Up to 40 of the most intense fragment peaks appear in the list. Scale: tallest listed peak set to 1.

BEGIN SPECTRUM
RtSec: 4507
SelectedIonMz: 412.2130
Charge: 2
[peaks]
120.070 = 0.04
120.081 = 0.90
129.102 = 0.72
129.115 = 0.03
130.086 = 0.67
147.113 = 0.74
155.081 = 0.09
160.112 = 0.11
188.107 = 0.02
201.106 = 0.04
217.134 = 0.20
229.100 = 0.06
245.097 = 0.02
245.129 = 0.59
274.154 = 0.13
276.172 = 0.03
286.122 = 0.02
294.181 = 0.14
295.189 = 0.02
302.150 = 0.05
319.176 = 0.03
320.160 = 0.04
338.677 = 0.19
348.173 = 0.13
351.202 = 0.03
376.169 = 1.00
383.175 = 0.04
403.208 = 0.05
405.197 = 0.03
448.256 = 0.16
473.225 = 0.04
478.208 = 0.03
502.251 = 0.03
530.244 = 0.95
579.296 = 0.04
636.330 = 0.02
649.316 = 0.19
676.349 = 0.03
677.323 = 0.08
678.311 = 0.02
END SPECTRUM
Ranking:
1. MPFPFGK [0.55]
2. MPFPGFK [0.05]
Two adjacent residues could be the other way round.
Assigned peaks for the leading candidate:
120.081  imm(F)
129.102  y(1)-H2O
130.086  y(1)-NH3
147.113  y(1)
201.106  a(2)
217.134  internal-PF-CO
229.100  b(2)
245.129  internal-PF
302.150  internal-PFG
348.173  a(3)
351.202  y(3)
376.169  b(3)
403.208  prec-H2O(2+)
448.256  y(4)
473.225  b(4)

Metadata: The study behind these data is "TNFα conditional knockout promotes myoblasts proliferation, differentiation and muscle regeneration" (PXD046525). In terms of species, the sample is from Mus musculus. Recorded for this sample: material: primary myoblasts; genotype: floxed control (Tnf flox); time: 2 days differentiation; extract: nuclear protein fraction. The proteins had been digested by trypsin. Spectra from Orbitrap Exploris 480, fragmentation method HCD.